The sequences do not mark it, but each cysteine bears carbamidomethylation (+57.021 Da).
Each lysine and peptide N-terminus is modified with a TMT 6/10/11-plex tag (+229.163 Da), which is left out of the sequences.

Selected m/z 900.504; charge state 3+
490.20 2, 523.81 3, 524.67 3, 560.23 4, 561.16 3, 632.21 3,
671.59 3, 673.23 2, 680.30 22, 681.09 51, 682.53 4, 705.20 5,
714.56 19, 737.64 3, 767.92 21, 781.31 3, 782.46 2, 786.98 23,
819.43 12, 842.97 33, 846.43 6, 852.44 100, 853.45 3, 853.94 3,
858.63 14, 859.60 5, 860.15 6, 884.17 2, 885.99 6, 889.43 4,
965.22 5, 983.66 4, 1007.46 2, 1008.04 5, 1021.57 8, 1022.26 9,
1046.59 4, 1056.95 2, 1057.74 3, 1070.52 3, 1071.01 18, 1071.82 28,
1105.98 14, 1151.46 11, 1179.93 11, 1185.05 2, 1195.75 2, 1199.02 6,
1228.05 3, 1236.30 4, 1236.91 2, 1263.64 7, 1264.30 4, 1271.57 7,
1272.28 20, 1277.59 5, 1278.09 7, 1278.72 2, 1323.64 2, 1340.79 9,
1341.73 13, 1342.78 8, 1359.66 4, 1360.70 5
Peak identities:
490.20 → b2
560.23 → y5
632.21 → b4
680.30 → b9^2+
983.66 → y9
1021.57 → b13^2+
1046.59 → b6
1071.01 → b14^2+
1105.98 → y17^2+
1340.79 → y10
1341.73 → b9-H2O
1342.78 → b9-H2O M+1
1359.66 → b9
Top hit: MEAAGKPTDKPNLVCGPVQ, secure, 99%
Elemental formula: C109[13C]12H202N27[15N]3O34S2; Explained intensity: 19%; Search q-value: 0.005; Peptide ends: one end was not made by the enzyme; Residues whose order the peaks leave open: M1-E2, G5-K6, P7-D9, P11-L13, C15-Q19

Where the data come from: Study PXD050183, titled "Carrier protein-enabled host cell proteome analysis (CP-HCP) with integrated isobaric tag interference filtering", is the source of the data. Biological source: Escherichia coli. Conditions of this sample: strain: DH5-alpha; material: cell lysate digest; medium: LB broth. Proteins were cut into peptides with trypsin. The peptide ions were fragmented by CID; the mass spectrometer was Orbitrap Fusion. The fragment scans are low resolution (about ±0.5 m/z).